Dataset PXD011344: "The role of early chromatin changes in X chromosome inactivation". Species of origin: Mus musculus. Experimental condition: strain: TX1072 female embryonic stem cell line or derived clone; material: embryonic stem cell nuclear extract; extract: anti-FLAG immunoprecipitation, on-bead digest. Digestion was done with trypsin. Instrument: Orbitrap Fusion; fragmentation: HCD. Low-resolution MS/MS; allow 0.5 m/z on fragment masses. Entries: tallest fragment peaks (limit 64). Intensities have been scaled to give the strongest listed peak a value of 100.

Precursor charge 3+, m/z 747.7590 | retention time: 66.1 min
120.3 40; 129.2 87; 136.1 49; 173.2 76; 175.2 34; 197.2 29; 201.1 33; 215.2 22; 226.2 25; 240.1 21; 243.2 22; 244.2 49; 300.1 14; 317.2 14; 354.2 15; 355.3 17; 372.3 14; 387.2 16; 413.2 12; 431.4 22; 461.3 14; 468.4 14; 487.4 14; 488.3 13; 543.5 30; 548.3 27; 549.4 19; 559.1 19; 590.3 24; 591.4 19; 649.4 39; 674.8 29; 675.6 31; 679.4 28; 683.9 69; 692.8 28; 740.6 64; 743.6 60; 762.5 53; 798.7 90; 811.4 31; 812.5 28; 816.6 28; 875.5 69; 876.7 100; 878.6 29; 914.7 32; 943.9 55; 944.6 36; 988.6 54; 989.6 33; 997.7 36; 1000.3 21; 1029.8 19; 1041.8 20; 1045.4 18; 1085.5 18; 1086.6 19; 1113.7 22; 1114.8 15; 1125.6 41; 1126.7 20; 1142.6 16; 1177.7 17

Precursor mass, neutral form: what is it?
2240.255 Da, calculated as (m/z − 1.00728) × 3.

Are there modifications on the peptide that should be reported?
No modification to report.

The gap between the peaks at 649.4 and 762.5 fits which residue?
The spacing comes out at 113.1. That corresponds to leucine or isoleucine (L/I), residue mass 113.1.

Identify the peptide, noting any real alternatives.
QLVRLEEEQKLILTPFER
How sure: 0.99

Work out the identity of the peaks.
- 175.2: y1
- 226.2: y3(2+)
- 548.3: y4
- 649.4: y5
- 762.5: y6
- 875.5: y7
- 988.6: y8
- 559.1: y9(2+)
- 816.6: y13(2+)
- 997.7: b8
- 1125.6: b9
- 683.9: b11(2+)
- 740.6: b12(2+)
- 120.3: F immonium
- 989.6: y8 iso1
- 1126.7: b9 iso1

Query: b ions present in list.
b8, b9, b11 and b12.